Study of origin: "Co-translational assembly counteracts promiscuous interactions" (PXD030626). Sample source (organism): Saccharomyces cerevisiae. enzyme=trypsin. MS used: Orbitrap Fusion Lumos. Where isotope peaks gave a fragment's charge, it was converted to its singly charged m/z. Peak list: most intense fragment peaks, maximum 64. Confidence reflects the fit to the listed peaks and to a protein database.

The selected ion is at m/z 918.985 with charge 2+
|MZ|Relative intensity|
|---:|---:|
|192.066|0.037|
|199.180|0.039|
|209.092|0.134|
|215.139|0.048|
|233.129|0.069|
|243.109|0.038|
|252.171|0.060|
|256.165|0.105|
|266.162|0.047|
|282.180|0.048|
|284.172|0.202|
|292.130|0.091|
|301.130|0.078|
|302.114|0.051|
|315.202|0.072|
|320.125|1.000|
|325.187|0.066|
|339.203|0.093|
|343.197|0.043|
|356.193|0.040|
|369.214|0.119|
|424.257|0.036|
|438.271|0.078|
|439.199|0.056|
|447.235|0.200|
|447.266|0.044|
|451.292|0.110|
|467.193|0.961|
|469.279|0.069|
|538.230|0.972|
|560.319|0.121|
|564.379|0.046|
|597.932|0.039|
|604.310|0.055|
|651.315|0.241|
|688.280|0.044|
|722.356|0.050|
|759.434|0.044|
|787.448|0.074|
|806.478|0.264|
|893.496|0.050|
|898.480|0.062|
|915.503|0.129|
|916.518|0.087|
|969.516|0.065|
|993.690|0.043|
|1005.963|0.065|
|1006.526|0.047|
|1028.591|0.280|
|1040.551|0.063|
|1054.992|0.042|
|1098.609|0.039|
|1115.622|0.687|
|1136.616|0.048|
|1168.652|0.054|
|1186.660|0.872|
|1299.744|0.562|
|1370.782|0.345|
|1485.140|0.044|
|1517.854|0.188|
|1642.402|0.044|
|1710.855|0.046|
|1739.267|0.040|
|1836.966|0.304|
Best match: (fo)-YQFALASLQNLLYHK (good)
Modified residues: formylation on the N-terminus
Molecular formula: C87H129N21O23
Calculated monoisotopic mass: 1835.9570 Da
Intensity explained: 79%
Backbone bonds with an ion: 12 of 14
Species: Saccharomyces cerevisiae
Neutral mass: 1835.955 Da
Order not shown by the fragments: N10-L11, H14-K15
Annotated peaks: 284.17 [y2], 447.24 [y3], 560.32 [y4], 787.45 [y6], 915.50 [y7], 1028.59 [y8], 1115.62 [y9], 1186.66 [y10], 1299.74 [y11], 1370.78 [y12], 1517.85 [y13], 759.43 [y13²⁺], 192.07 [b1], 320.13 [b2], 467.19 [b3], 538.23 [b4], 651.32 [b5], 722.36 [b6], 266.16 [y2-H2O], 898.48 [y7-NH3], 1168.65 [y10-H2O], 302.11 [b2-H2O], 292.13 [a2], 439.20 [a3], 1836.97 [prec], 243.11 [int QN], 256.17 [int ALA], 301.13 [int YH], 343.20 [int ALAS], 356.19 [int LQN], 469.28 [int LQNL]